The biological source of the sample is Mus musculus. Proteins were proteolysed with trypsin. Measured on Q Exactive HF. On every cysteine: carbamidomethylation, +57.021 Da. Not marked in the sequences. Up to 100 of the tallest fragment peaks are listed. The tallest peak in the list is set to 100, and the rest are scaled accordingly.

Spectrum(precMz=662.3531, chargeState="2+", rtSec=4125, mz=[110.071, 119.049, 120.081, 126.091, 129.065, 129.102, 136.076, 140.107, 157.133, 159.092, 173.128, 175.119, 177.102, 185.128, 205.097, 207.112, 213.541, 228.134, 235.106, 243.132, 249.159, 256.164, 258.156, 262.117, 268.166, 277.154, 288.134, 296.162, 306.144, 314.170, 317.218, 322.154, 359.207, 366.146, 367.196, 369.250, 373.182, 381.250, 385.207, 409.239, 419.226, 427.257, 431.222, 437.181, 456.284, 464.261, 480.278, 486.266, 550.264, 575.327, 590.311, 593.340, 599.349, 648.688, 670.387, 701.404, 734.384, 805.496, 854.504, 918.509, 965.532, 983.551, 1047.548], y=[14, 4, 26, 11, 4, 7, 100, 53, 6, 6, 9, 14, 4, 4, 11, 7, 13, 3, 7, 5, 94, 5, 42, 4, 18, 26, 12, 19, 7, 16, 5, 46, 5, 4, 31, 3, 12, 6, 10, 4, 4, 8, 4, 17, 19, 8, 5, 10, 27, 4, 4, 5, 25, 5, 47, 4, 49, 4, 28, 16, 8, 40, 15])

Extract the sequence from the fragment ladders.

The precursor at m/z 662.3531, charge 2+, has a neutral mass of 1322.692 Da.

y ladder from the C-terminus, baseline water + proton = 19.018:
y1 175.119: +156.101 = R
y2 322.154: +147.035 = M(+15.99)
y3 437.181: +115.027 = D
y4 550.264: +113.083 = L/I
y6 734.384: +184.120 = tentatively A + L/I, order unknown
y ion 918.509: +184.125 = tentatively A + L/I, order unknown
y ion 1047.548: +129.039 = E
MH+ exceeds the last y ion by 276.15, corresponding to tentatively L/I + Y, order unknown

These steps get as far as {276.15}E{184.125}{184.120}LDM(+15.99)R, leaving the gaps open. L stands for leucine or isoleucine, which have the same mass.

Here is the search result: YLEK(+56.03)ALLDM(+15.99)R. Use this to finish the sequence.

276.15 = YL (calculated 276.147)
184.125 = K(+56.03) (calculated 184.121)
184.120 = AL (calculated 184.121)
Whole peptide: calculated 1322.690 Da, measured 1322.692.

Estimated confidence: 0.90
Matched peaks: 175.119 y1 | 322.154 y2 | 437.181 y3 | 550.264 y4 | 734.384 y6 | 918.509 y7 | 1047.548 y8 | 277.154 b2 | 258.156 y2-CH4SO | 373.182 y3-CH4SO | 486.266 y4-CH4SO | 599.349 y5-CH4SO | 670.387 y6-CH4SO | 854.504 y7-CH4SO | 983.551 y8-CH4SO | 249.159 a2 | 367.196 internal-EK(+56.03)A-H2O | 369.250 internal-K(+56.03)AL | 385.207 internal-EK(+56.03)A | 427.257 internal-LEK(+56.03) | 136.076 imm Y